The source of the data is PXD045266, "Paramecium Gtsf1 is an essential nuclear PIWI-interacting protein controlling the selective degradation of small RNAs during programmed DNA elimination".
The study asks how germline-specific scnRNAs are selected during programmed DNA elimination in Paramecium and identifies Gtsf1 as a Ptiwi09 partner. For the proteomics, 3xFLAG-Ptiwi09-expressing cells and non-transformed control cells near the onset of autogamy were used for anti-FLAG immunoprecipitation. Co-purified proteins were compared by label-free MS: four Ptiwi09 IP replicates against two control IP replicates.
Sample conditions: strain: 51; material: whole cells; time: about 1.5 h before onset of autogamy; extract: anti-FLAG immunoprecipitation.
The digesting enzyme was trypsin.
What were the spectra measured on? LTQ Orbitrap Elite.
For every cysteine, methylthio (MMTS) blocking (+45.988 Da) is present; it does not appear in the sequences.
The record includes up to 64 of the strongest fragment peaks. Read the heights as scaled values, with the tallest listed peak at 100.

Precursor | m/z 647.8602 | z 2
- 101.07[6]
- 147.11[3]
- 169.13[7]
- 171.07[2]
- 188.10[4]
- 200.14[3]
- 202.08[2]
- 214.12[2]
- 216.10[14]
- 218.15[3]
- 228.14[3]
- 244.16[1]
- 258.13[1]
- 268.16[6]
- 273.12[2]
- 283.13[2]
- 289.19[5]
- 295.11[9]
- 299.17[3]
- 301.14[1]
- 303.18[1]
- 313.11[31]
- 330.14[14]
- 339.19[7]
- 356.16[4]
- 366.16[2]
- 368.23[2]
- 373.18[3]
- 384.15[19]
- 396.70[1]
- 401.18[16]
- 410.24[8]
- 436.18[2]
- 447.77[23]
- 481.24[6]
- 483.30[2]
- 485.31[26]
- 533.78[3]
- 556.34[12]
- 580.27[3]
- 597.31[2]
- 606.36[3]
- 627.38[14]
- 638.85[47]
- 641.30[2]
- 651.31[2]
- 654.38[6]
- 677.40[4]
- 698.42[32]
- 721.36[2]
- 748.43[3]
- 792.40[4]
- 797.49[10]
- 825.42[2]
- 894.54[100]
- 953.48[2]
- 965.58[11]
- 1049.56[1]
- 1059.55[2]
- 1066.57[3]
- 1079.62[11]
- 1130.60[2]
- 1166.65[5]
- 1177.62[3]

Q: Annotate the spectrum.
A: a1 at 101.07; y1 at 147.11; a2 at 188.10; int(SN) at 202.08; b2 at 216.10; y2 at 218.15; int(SNA) at 273.12; y3 at 289.19; b3-NH3 at 313.11; b3 at 330.14; a4 at 373.18; b4-NH3 at 384.15; b4 at 401.18; int(PVAAA) at 410.24; y10++ at 447.77; y11++ at 483.30; y5 at 485.31; y6 at 556.34; b6-NH3 at 580.27; y7 at 627.38; prec-H2O++ at 638.85; b7-NH3 at 651.31; y8 at 698.42; b8-H2O at 721.36; b9-H2O at 792.40; y9 at 797.49; y10 at 894.54; y11 at 965.58; b12-H2O at 1059.55; y12 at 1079.62; b13-H2O at 1130.60; y13 at 1166.65

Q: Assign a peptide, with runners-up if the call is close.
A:
#1 QSNAPVAAAPVAAK (confidence 99%)

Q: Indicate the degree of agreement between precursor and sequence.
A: Theoretical m/z = 647.8593, thus error = +1.3 ppm.

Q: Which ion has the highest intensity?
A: m/z 894.54 is assigned as y10, that is, the last 10 residues (PVAAAPVAAK), charge 1+.

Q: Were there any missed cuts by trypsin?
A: Count: 0.

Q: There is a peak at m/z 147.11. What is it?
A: m/z 147.11 represents y1, namely the last residue (K), charge 1+.